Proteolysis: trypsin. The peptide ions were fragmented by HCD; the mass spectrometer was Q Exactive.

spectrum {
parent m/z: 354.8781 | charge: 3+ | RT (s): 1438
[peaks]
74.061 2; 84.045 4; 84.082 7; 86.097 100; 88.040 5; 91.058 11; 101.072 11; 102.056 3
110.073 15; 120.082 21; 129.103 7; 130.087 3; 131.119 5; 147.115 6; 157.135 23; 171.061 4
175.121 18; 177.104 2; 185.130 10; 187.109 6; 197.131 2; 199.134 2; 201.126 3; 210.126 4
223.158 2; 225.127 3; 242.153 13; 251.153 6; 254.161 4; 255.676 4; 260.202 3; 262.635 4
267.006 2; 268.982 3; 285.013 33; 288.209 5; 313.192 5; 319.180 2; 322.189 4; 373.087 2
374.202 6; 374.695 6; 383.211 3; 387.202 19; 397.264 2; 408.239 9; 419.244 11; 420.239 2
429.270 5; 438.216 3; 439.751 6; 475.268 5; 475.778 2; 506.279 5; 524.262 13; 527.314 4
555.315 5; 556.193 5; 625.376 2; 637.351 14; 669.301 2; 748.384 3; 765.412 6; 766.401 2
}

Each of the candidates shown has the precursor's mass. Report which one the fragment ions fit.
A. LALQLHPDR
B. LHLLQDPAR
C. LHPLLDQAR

Option A: LALQLHPDR.

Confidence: high, 99%
Explained peaks: 86.10 = immonium L/I, 157.14 = a2, 387.20 = y3, 175.12 = y1, 110.07 = immonium H, 637.35 = y5, 524.26 = y4, 242.15 = int(LQ), 101.07 = immonium Q, 185.13 = b2, 374.70 = y6-NH3 2+, 439.75 = y7 2+, 374.20 = y6-H2O 2+, 251.15 = int(LH), 765.41 = y6, 313.19 = int(ALQ), 88.04 = immonium D, 475.27 = y8 2+, 84.05 = immonium Q-NH3, 262.64 = y4 2+, 383.21 = y6 2+, 748.38 = y6-NH3, 319.18 = y5 2+, 223.16 = int(LH-CO)